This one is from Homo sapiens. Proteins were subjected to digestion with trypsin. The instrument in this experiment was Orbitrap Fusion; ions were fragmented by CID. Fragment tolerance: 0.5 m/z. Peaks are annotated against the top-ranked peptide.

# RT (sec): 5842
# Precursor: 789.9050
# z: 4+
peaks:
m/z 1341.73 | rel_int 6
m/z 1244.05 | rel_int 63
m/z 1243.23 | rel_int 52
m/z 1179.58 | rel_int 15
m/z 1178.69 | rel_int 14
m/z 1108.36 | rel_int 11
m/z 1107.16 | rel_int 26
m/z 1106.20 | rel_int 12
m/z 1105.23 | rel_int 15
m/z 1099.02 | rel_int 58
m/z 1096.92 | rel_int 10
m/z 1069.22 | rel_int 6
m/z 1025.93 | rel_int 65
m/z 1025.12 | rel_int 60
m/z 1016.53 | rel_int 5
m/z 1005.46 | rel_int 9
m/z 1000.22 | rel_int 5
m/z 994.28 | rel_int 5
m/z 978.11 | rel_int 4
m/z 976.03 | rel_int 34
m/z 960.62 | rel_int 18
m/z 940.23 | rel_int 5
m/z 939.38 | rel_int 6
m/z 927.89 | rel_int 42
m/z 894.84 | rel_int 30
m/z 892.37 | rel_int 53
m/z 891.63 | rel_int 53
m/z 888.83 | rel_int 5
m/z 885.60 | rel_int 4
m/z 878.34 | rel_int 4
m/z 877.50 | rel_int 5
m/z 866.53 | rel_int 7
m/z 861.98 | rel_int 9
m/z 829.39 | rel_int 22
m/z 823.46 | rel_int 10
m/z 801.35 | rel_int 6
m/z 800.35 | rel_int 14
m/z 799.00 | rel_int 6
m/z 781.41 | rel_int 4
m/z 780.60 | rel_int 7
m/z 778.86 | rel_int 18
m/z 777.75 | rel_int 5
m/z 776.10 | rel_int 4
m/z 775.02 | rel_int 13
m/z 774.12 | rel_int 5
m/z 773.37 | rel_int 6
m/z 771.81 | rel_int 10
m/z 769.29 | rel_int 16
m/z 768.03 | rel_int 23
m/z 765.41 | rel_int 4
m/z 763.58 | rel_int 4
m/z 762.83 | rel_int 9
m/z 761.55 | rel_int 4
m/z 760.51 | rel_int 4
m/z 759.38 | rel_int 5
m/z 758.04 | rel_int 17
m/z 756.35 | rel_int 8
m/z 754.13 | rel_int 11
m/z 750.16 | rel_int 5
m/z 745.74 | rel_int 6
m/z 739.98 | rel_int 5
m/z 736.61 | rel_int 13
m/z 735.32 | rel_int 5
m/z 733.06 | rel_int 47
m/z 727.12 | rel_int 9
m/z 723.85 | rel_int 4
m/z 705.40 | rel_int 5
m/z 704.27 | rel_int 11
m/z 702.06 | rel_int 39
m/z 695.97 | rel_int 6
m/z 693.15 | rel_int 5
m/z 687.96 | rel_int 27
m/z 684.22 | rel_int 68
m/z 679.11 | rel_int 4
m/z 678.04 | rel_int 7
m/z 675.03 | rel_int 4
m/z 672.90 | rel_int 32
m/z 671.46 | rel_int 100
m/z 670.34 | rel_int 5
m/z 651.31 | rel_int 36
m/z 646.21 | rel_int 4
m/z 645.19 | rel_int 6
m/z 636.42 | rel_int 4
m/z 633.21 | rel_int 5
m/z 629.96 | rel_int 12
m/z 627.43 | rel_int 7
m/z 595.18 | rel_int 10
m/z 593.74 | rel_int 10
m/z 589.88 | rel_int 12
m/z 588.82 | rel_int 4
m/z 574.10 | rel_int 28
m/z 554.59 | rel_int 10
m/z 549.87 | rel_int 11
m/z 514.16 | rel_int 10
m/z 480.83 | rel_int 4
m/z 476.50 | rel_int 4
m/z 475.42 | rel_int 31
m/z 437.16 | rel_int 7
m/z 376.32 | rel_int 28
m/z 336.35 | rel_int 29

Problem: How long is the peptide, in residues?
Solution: Length: 27 residues.

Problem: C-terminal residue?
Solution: K = lysine.

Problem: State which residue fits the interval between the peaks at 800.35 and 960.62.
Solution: The gap is 160.27, which matches cysteine (C) with carbamidomethylation, residue mass 160.03.

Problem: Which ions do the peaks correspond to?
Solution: 376.32 (y1), 475.42 (y2), 671.46 (y4), 336.35 (y4²⁺), 800.35 (y5), 960.62 (y6), 554.59 (y7²⁺), 687.96 (y10²⁺), 829.39 (y13²⁺), 684.22 (b4), 549.87 (b10²⁺), 629.96 (b11²⁺), 702.06 (b13²⁺), 778.86 (b15²⁺), 892.37 (b17²⁺), 976.03 (b19²⁺), 1025.93 (b20²⁺), 1099.02 (b21²⁺), 1244.05 (b23²⁺), 1341.73 (b25²⁺), 476.50 (y2 isotope), 801.35 (y5 isotope)

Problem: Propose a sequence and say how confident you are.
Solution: [TMT6plex]-SRPNASGGAAC[Carbamidomethyl]SGPGPEPAVFC[Carbamidomethyl]EPVVK[TMT6plex] (near certain)